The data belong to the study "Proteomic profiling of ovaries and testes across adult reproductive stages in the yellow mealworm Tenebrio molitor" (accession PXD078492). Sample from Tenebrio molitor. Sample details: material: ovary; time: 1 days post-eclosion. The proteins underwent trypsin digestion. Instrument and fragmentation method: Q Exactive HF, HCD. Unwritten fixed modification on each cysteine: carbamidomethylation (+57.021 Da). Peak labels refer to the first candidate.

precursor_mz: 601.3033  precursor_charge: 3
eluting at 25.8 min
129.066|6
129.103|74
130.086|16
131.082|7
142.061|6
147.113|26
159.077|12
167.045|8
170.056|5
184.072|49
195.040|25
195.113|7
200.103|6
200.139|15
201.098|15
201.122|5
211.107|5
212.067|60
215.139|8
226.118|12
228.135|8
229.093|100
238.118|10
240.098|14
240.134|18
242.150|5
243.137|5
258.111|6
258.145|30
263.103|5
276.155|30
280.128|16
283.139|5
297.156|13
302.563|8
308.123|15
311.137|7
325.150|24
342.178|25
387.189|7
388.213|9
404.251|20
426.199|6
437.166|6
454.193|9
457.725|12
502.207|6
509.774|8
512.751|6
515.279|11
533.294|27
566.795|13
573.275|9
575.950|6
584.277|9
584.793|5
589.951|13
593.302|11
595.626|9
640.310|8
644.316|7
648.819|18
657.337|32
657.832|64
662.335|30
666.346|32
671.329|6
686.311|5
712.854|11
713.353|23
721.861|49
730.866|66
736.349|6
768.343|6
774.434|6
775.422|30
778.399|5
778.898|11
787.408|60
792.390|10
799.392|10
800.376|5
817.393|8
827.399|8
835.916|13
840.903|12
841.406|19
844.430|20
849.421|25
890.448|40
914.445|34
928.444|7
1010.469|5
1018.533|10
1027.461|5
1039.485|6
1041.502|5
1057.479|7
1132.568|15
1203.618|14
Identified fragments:
| m/z | ion |
|---|---|
| 129.103 | y1-H2O |
| 130.086 | y1-NH3 |
| 147.113 | y1 |
| 200.103 | internal QA |
| 200.139 | internal NL-CO |
| 201.098 | a2 |
| 212.067 | b2-NH3 |
| 228.135 | internal NL |
| 229.093 | b2 |
| 258.145 | y2-H2O |
| 276.155 | y2 |
| 325.150 | b3-NH3 |
| 342.178 | b3 |
| 387.189 | internal EEK |
| 388.213 | y6++ |
| 404.251 | y3 |
| 454.193 | b4-NH3 |
| 509.774 | y8++ |
| 515.279 | y4-H2O |
| 533.294 | y4 |
| 566.795 | y9++ |
| 595.626 | precursor-NH3+++ |
| 657.337 | y11-H2O++ |
| 657.832 | y11-NH3++ |
| 662.335 | y5 |
| 666.346 | y11++ |
| 721.861 | y12-H2O++ |
| 730.866 | y12++ |
| 775.422 | y6 |
| 778.399 | y13-H2O++ |
| 778.898 | y13-NH3++ |
| 787.408 | y13++ |
| 835.916 | y14-NH3++ |
| 844.430 | y14++ |
| 890.448 | y7 |
| 1018.533 | y8 |
| 1203.618 | y10 |
Potential peptides:
1) NNLEQANKDLEEKEK [0.99]
Modified residues: none | Monoisotopic mass: 1800.8854 Da | Bonds covered: 14 of 14 | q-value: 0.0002 | Source protein: Tropomyosin (GEV33_007527, A0A482D3R9) | Protein positions: 62-76 | Protein's organism: Tenebrio molitor